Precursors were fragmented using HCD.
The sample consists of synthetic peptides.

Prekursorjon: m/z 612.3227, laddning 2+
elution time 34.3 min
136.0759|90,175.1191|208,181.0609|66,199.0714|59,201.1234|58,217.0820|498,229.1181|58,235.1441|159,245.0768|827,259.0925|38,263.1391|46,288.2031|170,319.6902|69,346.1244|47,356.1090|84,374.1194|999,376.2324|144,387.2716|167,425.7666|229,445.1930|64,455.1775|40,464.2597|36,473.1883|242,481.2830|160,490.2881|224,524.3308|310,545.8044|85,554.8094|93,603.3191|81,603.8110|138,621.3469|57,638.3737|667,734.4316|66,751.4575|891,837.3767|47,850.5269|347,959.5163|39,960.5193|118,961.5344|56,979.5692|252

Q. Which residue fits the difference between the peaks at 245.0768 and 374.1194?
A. The separation is 129.0426, consistent with glutamate (E) at residue mass 129.0426.

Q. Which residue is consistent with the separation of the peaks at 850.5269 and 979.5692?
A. The separation is 129.0423, consistent with glutamate (E) at residue mass 129.0426.

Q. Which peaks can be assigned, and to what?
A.
  175.1191 y1 +R
  288.2031 y2 +L
  387.2716 y3 +V
  524.3308 y4 +H
  638.3737 y5 +N
  319.6902 y5^2
  751.4575 y6 +L
  376.2324 y6^2
  850.5269 y7 +V
  425.7666 y7^2
  979.5692 y8 +E
  490.2881 y8^2
  554.8094 y9^2 +E
  245.0768 b2 +DE
  374.1194 b3 +E
  473.1883 b4 +V
  837.3767 b7 +LNH
  621.3469 y5-NH3
  734.4316 y6-NH3
  481.2830 y8-H2O^2
  545.8044 y9-H2O^2
  356.1090 b3-H2O
  455.1775 b4-H2O
  217.0820 a2
  346.1244 a3
  445.1930 a4
  603.3191 prec-H2O^2
  603.8110 prec-NH3^2
  201.1234 internal-EV-CO
  229.1181 internal-EV
  259.0925 internal-EE
  464.2597 internal-VLNH

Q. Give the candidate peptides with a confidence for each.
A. DEEVLNHVLR (prob. 99%)

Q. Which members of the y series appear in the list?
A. y1, y2, y3, y4, y5, y6, y7, y8 and y9.

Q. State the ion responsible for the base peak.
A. The ion observed at m/z 374.1194 is b3. It represents the first 3 residues (DEE), charge 1+.

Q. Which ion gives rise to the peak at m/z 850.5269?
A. The signal at m/z 850.5269 is annotated y7: the last 7 residues (VLNHVLR), charge 1+.

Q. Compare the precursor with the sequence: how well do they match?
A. Using the theoretical m/z of 612.3226, one obtains an error of +0.2 ppm.